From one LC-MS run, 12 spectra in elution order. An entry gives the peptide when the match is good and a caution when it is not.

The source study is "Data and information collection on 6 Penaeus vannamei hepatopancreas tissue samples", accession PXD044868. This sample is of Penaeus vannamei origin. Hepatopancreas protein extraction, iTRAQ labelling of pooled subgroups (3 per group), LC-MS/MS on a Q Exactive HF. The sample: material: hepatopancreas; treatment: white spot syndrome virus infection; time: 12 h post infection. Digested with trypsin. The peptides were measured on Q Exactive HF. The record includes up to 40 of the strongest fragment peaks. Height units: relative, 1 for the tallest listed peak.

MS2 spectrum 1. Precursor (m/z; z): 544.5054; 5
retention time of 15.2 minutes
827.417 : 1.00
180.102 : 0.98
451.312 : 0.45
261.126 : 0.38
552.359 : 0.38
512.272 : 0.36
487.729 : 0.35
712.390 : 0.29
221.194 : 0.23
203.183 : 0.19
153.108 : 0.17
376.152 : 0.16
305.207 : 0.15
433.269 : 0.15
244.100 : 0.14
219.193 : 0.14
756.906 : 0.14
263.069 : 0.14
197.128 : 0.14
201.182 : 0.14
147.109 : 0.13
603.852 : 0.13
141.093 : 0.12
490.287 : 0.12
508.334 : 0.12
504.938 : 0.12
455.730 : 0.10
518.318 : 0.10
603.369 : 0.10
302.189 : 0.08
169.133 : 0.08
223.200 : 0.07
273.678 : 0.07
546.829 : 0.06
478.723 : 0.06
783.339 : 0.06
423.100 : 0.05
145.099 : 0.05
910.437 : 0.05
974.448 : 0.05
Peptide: (itraq8)-QGP(ox)K(itraq8)GNP(ox)GK(itraq8)DGDDGK(itraq8) [0.75]; alternatively other [0.25]
Assignments: 433.269 b1, 451.312 y1, 490.287 b2, 504.938 y9^3, 508.334 y2, 518.318 b4^2, 546.829 b5^2, 603.852 b6^2, 756.906 y9^2, 910.437 y6

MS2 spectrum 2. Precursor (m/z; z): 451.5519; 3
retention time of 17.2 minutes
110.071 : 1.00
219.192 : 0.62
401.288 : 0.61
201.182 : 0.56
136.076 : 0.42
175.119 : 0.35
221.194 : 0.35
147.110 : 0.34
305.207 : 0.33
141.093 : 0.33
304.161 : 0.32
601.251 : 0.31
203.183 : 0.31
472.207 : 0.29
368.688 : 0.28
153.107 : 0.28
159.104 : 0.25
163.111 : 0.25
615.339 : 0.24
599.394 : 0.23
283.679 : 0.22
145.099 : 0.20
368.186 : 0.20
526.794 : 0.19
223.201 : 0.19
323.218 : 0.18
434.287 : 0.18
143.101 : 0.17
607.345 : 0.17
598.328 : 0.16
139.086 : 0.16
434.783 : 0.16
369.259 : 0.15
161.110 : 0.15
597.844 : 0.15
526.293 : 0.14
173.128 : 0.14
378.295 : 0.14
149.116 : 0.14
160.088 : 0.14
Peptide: (itraq8)-FYHEHC(cam)R [0.50]; alternatively other [0.50]
Assignments: 110.071 immonium H, 136.076 immonium Y, 175.119 y1, 472.207 y3, 601.251 y4, 615.339 b2

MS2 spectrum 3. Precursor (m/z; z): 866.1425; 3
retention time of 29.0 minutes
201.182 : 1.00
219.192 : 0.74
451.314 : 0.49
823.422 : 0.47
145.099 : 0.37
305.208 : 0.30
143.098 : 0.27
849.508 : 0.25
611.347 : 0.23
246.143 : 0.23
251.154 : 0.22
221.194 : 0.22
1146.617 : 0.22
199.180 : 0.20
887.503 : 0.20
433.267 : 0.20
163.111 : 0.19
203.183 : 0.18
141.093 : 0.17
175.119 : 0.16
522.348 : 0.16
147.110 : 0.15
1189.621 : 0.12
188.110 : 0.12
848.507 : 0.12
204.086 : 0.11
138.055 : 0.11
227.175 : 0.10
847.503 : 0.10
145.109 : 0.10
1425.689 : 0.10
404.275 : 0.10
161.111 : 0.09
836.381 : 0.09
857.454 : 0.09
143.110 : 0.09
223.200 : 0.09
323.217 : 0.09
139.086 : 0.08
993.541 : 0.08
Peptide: LLTETGLRDENVK(itraq8)PDC(cam)K(itraq8) [0.80]; alternatively other [0.20]
Assignments: 199.180 a2, 227.175 b2, 451.314 y1, 611.347 y2, 823.422 y4, 887.503 b13^2, 993.541 b15^2

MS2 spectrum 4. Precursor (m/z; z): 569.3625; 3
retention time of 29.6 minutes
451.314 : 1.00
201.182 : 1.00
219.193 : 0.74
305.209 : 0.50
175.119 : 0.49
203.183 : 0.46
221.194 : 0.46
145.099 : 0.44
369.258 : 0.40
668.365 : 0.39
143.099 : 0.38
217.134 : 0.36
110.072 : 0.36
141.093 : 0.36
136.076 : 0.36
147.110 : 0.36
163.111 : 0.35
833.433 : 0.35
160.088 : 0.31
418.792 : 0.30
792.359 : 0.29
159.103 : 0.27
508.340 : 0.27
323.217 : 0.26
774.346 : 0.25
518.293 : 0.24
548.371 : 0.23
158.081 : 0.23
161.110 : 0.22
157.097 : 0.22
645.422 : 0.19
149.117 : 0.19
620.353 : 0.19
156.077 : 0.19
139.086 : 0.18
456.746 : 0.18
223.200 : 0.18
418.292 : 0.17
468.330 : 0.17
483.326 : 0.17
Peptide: (itraq8)-K(itraq8)VVFDGK(itraq8) picked at isotope +1 [0.95]
Share of listed intensity explained: 19%
Assignments: 305.209 tag ion, 369.258 b1^2, 418.792 b2^2, 451.314 y1, 468.330 b3^2, 508.340 y2

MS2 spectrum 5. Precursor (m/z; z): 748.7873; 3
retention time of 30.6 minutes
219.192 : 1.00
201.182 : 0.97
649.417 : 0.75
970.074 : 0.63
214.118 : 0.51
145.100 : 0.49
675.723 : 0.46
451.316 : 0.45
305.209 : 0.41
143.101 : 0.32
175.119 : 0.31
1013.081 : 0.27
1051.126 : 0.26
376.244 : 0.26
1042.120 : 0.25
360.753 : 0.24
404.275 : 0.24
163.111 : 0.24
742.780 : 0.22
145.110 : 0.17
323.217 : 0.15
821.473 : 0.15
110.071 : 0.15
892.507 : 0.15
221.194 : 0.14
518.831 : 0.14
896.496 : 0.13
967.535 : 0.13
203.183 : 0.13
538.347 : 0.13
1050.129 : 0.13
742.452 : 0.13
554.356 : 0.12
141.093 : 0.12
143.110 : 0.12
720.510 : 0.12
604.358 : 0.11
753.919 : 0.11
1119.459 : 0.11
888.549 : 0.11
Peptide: (itraq8)-K(itraq8)GIEAATEDLK(itraq8)R picked at isotope +1 [0.60]; alternatively other [0.40]
Assignments: 175.119 y1, 360.753 y3^2, 518.831 b4^2, 554.356 b5^2, 604.358 y8^2, 720.510 y3, 742.452 p-H2O^3, 742.780 p-NH3^3, 753.919 y11^2

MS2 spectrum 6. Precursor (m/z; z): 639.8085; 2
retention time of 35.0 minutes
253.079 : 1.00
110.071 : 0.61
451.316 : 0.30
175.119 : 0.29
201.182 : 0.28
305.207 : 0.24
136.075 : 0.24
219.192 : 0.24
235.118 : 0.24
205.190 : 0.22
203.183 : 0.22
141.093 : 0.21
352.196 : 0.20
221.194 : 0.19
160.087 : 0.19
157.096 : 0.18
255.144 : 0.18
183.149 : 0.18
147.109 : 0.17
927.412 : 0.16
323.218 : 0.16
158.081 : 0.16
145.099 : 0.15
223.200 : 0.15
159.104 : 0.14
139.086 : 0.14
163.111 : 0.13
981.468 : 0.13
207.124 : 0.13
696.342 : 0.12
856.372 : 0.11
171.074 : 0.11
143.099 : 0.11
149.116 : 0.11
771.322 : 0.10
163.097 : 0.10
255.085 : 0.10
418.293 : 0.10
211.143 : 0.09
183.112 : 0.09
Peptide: (itraq8)-FEDC(cam)APHV [0.65]; alternatively other [0.35]
Assignments: 110.071 immonium H, 255.144 y2, 352.196 y3, 696.342 b3, 856.372 b4, 927.412 b5

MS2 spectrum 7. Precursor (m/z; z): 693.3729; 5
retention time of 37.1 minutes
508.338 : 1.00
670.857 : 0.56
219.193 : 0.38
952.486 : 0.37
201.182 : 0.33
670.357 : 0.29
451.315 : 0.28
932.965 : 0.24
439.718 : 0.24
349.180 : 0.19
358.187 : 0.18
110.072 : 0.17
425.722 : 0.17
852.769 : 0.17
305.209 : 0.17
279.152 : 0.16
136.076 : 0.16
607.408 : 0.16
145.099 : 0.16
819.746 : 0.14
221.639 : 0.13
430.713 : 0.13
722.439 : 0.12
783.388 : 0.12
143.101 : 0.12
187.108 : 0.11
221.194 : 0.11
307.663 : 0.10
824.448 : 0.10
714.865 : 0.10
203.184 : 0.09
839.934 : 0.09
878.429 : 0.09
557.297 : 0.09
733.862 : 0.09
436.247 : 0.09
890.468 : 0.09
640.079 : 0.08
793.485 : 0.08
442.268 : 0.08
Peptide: (itraq8)-HDGTYLPDEEK(itraq8)RDEYVLADVGK(itraq8) picked at isotope +1 [0.99]
Share of listed intensity explained: 58%
From protein: protein-glutamine gamma-glutamyltransferase (B6CGM1)
Location: 206-227
Organism: Penaeus vannamei
Assignments: 110.072 immonium H, 136.076 immonium Y, 221.639 b1^2, 279.152 b2^2, 305.209 tag ion, 307.663 b3^2, 349.180 b4-H2O^2, 358.187 b4^2, 430.713 b5-H2O^2, 439.718 b5^2, 442.268 b1, 451.315 y1, 508.338 y2, 557.297 b2, 607.408 y3, 722.439 y4, 793.485 y5, 819.746 b15^3, 824.448 y16^3, 852.769 b16^3, 878.429 b5, 890.468 b17^3, 952.486 b19^3

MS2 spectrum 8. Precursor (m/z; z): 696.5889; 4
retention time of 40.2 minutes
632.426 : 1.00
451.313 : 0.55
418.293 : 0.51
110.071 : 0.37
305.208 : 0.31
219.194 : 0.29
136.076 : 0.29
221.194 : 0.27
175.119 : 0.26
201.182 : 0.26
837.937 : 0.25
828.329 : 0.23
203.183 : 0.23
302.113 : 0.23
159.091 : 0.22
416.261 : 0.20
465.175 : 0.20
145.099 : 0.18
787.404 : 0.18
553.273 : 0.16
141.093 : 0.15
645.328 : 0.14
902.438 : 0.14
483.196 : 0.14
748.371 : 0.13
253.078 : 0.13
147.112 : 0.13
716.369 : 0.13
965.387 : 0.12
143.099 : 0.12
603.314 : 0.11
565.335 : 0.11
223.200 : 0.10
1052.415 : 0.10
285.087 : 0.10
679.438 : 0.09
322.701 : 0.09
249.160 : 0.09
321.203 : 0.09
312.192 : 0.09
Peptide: WDYITDVTDPNK(itraq8)EDAANDAAVR [0.90]
Share of listed intensity explained: 26%
From protein: Angiotensin-converting enzyme (C7M84_002895, A0A3R7PPB7)
Location: 20-41
Organism: Penaeus vannamei
Assignments: 136.076 immonium Y, 159.091 immonium W, 175.119 y1, 302.113 b2, 416.261 y4, 465.175 b3, 645.328 y6, 716.369 y7, 787.404 y8, 837.937 y13^2, 902.438 y9

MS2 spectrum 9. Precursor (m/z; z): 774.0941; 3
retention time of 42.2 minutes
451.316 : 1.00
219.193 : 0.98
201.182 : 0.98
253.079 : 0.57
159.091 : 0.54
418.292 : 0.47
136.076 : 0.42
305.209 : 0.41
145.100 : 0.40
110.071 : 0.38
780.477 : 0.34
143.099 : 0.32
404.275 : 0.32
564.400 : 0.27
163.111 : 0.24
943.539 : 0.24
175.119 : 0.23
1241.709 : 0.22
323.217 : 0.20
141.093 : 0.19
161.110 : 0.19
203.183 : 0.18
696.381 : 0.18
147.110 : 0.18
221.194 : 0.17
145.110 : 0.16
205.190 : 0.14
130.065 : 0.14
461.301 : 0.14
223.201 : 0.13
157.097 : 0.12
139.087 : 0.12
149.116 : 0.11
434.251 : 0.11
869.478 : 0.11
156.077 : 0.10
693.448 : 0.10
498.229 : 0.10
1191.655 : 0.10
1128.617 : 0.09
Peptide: IK(itraq8)GSEAVDSWYSEIK(itraq8) [0.90]
Share of listed intensity explained: 26%
Assignments: 136.076 immonium Y, 159.091 immonium W, 451.316 y1, 564.400 y2, 693.448 y3, 780.477 y4, 943.539 y5, 1191.655 b9

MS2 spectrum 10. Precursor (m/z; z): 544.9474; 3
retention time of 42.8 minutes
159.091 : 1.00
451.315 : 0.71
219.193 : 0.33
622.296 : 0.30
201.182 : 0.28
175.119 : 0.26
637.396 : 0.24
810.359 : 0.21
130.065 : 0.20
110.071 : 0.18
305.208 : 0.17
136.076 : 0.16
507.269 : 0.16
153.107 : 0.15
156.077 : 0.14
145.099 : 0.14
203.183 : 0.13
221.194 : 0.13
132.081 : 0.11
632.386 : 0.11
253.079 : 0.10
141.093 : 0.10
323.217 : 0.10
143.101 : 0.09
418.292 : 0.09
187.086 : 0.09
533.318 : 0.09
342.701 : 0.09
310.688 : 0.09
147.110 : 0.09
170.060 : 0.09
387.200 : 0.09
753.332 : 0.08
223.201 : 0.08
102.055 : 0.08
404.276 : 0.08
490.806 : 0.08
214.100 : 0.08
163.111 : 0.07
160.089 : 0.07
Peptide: (itraq8)-SDN(deam)MGWWK(itraq8) [0.99]
Share of listed intensity explained: 41%
Assignments: 159.091 immonium W, 310.688 y2-NH3^2, 451.315 y1, 507.269 b2, 622.296 b3, 637.396 y2, 753.332 b4, 810.359 b5

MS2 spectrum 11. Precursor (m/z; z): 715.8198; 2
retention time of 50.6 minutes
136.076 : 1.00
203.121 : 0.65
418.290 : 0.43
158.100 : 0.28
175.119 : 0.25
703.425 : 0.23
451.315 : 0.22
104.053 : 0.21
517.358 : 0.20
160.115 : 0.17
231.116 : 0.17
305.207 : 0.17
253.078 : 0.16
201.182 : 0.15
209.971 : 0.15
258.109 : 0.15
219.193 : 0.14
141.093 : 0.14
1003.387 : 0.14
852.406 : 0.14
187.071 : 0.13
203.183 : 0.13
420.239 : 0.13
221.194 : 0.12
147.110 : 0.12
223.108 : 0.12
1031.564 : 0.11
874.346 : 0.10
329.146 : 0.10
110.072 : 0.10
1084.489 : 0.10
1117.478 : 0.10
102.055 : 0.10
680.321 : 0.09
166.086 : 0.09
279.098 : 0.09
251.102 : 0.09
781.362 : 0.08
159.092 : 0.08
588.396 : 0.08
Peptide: (itraq8)-DMETAYSYF [0.85]; alternatively other [0.15]
Share of listed intensity explained: 28%
From protein: Putative 26S proteasome non-ATPase regulatory subunit 11-like (C7M84_013943, A0A423SUQ5)
Location: 754-762
Organism: Penaeus vannamei
Assignments: 102.055 immonium E, 104.053 immonium M, 136.076 immonium Y, 166.086 y1, 329.146 y2, 420.239 b1, 680.321 b3, 781.362 b4, 852.406 b5, 1084.489 b7-H2O

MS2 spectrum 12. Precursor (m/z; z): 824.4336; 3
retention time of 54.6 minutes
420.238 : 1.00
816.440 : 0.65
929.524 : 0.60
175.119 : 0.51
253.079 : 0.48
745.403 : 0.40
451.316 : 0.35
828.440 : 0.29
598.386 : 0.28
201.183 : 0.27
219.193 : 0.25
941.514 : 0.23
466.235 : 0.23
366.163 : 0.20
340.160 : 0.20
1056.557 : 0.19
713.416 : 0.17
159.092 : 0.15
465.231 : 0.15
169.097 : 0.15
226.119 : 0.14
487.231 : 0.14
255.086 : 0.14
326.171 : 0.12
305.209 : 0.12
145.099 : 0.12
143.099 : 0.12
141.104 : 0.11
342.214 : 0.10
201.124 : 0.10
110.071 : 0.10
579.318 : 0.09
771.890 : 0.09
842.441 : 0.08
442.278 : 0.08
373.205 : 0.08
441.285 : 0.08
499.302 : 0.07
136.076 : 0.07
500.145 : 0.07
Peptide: (itraq8)-DPLDALPAGNFN(deam)LDDFK(itraq8) [0.90]; alternatively (itraq8)-DPLDALPAGN(deam)FNLDDFK(itraq8) [0.05]
The doubt is over which residue is modified.
Share of listed intensity explained: 56%
From protein: Elongation factor 1-gamma (C7M84_022687, A0A3R7NDA8)
Location: 266-282
Organism: Penaeus vannamei
Assignments (first sequence): 141.104 int. PA-CO, 169.097 int. PA, 226.119 int. PAG, 326.171 int. PLD, 340.160 int. PAGN, 420.238 b1, 451.316 y1, 487.231 int. PAGNF, 598.386 y2, 713.416 y3, 745.403 b4, 771.890 y11^2, 816.440 b5, 828.440 y4, 929.524 b6, 1056.557 y6